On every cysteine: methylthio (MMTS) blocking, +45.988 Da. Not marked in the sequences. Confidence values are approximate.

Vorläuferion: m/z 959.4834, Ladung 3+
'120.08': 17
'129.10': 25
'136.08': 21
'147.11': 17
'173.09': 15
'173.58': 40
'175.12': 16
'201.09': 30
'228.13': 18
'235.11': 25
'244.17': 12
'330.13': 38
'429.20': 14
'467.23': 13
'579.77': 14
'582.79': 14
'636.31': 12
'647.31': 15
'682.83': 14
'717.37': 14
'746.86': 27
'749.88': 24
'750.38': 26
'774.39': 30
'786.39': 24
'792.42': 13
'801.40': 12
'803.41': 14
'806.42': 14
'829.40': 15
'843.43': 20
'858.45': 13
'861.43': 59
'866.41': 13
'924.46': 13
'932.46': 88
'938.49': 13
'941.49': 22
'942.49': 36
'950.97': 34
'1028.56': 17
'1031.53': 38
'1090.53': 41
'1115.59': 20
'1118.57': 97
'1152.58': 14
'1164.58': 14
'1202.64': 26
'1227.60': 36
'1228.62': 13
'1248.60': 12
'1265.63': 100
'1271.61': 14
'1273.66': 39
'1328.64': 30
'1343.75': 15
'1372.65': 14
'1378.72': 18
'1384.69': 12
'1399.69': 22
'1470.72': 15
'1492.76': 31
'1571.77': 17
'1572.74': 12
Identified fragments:
* 1265.63 = y11
* 1118.57 = y10
* 932.46 = y8
* 861.43 = y7
* 330.13 = b3
* 1031.53 = y9
* 1492.76 = y13
* 774.39 = y6
* 201.09 = b2
* 750.38 = b13²⁺ M+1
* 235.11 = internal-FS
* 749.88 = b13²⁺
* 136.08 = Imm-Y
* 843.43 = y7-H2O
* 1378.72 = y12
* 228.13 = internal-IN
* 120.08 = Imm-F
* 175.12 = y1
* 173.09 = a2
* 717.37 = y5
* 806.42 = b14²⁺
* 429.20 = b4
* 1271.61 = b11
* 579.77 = b10²⁺
* 467.23 = y3
* 1248.60 = y11-NH3
* 1384.69 = b12
* 636.31 = b11²⁺
Best match: AEEVKQDKDDIINIFSVASGHLYER
Estimated confidence: 0.99
Elemental formula: C126H198N34O43
Monoisotopic mass: 2875.4352 Da
Backbone bonds with an ion: 16 of 24
Protein's organism: Mus musculus

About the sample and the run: Source species: Mus musculus. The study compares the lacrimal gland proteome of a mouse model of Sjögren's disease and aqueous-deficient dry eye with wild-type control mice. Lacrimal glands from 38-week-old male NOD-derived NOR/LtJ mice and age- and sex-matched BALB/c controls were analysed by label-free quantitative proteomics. Lacrimal glands lysed in 8 M urea buffer, sonicated; 200 µg protein digested with trypsin/Lys-C on S-Trap; nanoLC (C18, 120 min gradient) on Orbitrap Fusion, DDA top-20 HCD, label-free quantitation. The sample: material: lacrimal gland; strain: BALB/c; health: healthy control; time: 38 weeks of age; extract: urea lysate, S-Trap tryptic digest. Digest: trypsin. Fragmentation was carried out by HCD, with Orbitrap Fusion ETD as the instrument.